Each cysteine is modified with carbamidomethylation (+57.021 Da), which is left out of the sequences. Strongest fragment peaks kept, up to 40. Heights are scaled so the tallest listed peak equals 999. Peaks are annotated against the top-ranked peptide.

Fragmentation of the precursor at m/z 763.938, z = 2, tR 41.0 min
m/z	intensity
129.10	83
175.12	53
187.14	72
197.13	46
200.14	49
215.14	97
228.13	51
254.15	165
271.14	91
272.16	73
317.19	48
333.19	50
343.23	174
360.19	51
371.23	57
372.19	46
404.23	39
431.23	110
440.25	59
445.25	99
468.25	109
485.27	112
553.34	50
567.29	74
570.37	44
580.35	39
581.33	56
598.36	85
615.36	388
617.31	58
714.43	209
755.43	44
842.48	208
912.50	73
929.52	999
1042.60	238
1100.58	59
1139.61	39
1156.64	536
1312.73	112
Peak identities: 175.12 is y1 +R, 317.19 is y3 +AA, 445.25 is y4 +Q, 615.36 is y6 +GI, 714.43 is y7 +V, 842.48 is y8 +Q, 929.52 is y9 +S, 1042.60 is y10 +I, 1156.64 is y11 +N, 1312.73 is y13 +GV, 215.14 is b2 +LT, 272.16 is b3 +G, 371.23 is b4 +V, 485.27 is b5 +N, 598.36 is b6 +I, 1139.61 is y11-NH3, 197.13 is b2-H2O, 254.15 is b3-H2O, 468.25 is b5-NH3, 580.35 is b6-H2O, 581.33 is b6-NH3, 187.14 is a2, 343.23 is a4, 755.43 is p-NH3^2+, 200.14 is internal NI-CO, 228.13 is internal NI, 271.14 is internal GVN, 372.19 is internal TGVN
Leading candidate: LTGVNISQVGIQAAR
How sure: secure, 99%
Alternative assignments: none found
Formula: C65H115N21O21
Calculated monoisotopic mass: 1525.8576 Da
Bonds covered: 11 of 14
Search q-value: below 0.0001
Species: Scophthalmus maximus
Order taken from the database: L1-T2, G10-I11

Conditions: organism=Scophthalmus maximus. Conditions of this sample: material: liver lipid droplets; time: 48 hours post-injection; treatment: PBS injection (control). The peptides come from proteins digested with trypsin. Precursors were fragmented using HCD; instrument: Q Exactive HF.